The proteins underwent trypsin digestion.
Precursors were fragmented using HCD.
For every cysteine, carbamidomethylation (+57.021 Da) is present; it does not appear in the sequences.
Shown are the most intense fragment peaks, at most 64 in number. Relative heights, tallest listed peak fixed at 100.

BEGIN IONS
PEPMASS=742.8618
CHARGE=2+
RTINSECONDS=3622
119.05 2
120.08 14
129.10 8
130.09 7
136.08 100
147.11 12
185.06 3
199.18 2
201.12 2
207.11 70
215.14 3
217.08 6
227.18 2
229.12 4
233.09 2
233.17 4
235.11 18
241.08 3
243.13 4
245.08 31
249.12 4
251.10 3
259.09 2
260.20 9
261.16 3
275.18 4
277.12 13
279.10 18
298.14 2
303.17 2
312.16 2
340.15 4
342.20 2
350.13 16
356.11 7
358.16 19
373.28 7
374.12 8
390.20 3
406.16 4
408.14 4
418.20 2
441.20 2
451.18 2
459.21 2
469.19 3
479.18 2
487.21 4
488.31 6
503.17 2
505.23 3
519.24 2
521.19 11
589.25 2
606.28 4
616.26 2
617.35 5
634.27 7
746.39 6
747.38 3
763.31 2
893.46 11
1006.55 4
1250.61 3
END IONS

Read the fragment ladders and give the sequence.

At charge 2+, a precursor m/z of 742.8618 gives a neutral mass of 1483.709 Da.

y ladder, starting at 19.018 for water plus a proton, read from the C-terminus:
y1 147.11: +128.09 = K
y2 260.20: +113.09 = L/I
y3 373.28: +113.08 = L/I
y4 488.31: +115.03 = D
y5 617.35: +129.04 = E
y6 746.39: +129.04 = E
y7 893.46: +147.07 = F
y8 1006.55: +113.09 = L/I
y10 1250.61: +244.06 = a mass that would fit D + E
Interval from the last y ion to the full peptide (MH+): 234.11 = a mass that would fit A + Y, or F + S, or H + P

Here is the b series, read from the N-terminus and starting from a proton (1.007):
b2 235.11: +234.10 = a mass that would fit A + Y, or F + S, or H + P
b3 350.13: +115.02 = D
b4 479.18: +129.05 = E

These steps get as far as {234.10}DELFEEDLLK, leaving the gaps open. L is written for L/I.

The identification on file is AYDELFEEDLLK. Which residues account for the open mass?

AY accounts for the 234.10 gap (calc. 234.100).
Its calculated mass is 1483.708 Da, and the precursor gives 1483.709.

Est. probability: 99%
Ions assigned:
y1 +K	147.11
y2 +L	260.20
y3 +L	373.28
y4 +D	488.31
y5 +E	617.35
y6 +E	746.39
y7 +F	893.46
y8 +L	1006.55
y10 +DE	1250.61
b2 +AY	235.11
b3 +D	350.13
b4 +E	479.18
y1-H2O	129.10
y1-NH3	130.09
a2	207.11
a4	451.18
int. LL-CO	199.18
int. DL-CO	201.12
int. EL-CO	215.14
int. DE-CO	217.08
int. LL	227.18
int. DL	229.12
int. LF-CO	233.17
int. EE-H2O	241.08
int. EL	243.13
int. DE	245.08
int. FE-CO	249.12
int. YD-CO	251.10
int. EE	259.09
int. LF	261.16
int. FE	277.12
int. YD	279.10
int. DEL-H2O	340.15
int. DLL	342.20
int. EED-H2O	356.11
int. DEL	358.16
int. EED	374.12
int. ELF	390.20
int. FEE	406.16
int. YDE	408.14
int. EEDL	487.21
int. DELF	505.23
int. ELFE	519.24
int. FEED	521.19
imm F	120.08
imm Y	136.08